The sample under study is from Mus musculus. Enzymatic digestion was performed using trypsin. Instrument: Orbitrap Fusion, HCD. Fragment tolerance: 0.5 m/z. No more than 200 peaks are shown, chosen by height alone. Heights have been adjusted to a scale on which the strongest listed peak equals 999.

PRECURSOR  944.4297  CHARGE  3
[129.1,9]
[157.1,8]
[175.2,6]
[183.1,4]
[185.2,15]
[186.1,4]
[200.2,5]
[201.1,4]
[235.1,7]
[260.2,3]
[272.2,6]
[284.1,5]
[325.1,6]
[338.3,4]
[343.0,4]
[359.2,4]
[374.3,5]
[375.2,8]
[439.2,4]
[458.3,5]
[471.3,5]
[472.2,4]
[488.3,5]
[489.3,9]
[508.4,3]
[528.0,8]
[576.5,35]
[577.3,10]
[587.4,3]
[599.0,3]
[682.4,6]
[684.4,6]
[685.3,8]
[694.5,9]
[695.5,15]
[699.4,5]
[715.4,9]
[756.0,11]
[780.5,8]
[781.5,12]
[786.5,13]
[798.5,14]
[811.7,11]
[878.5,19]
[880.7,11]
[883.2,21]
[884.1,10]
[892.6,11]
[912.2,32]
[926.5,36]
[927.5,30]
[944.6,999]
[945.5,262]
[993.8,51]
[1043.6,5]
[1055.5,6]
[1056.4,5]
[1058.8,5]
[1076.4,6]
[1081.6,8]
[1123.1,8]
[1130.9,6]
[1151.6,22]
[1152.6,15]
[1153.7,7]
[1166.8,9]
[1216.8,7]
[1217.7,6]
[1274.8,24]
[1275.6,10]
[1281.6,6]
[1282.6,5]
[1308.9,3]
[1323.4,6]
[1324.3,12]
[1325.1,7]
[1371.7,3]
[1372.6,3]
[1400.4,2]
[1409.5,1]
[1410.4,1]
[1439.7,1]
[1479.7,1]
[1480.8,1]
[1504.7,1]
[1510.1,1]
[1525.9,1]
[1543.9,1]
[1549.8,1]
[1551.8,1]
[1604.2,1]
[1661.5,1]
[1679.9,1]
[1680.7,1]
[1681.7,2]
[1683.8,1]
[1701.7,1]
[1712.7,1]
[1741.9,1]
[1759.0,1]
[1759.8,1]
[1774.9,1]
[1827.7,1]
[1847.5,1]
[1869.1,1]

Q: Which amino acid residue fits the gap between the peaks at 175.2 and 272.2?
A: For a gap of 97.0, the match is proline (P), with residue mass 97.1.

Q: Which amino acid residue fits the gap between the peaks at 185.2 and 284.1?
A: Peak-to-peak difference 98.9; matches valine (V), residue mass 99.1.

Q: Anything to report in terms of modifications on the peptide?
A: No, nothing to report.

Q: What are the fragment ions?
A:
y1 +R	175.2
y2 +P	272.2
y3 +S	359.2
y4 +V	458.3
y6 +QE	715.4
y7 +A	786.5
y9^2 +HM	528.0
y10 +P	1151.6
y10^2	576.5
y14	1479.7
y22^2	1166.8
y24^2 +DT	1274.8
y25^2 +V	1324.3
y25^3	883.2
b2 +AL	185.2
b3 +V	284.1
b4^2 +D	200.2
b14	1409.5
b15 +A	1480.8
b21^2	1058.8
y26-H2O^2	1371.7
y10+i	1152.6
b14+i	1410.4

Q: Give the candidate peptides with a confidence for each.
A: ALVDTSCSSNRDCGASLPHMAQEVSPR (prob. 99%)

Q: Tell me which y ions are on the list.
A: y1, y2, y3, y4, y6, y7, y9, y10, y14, y22, y24 and y25.

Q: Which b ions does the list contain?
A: b2, b3, b4, b14, b15 and b21.

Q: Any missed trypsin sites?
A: Missed cleavages: 1; C-terminal to R11.

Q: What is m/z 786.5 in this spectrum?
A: m/z 786.5 represents y7, namely the last 7 residues (AQEVSPR), charge 1+.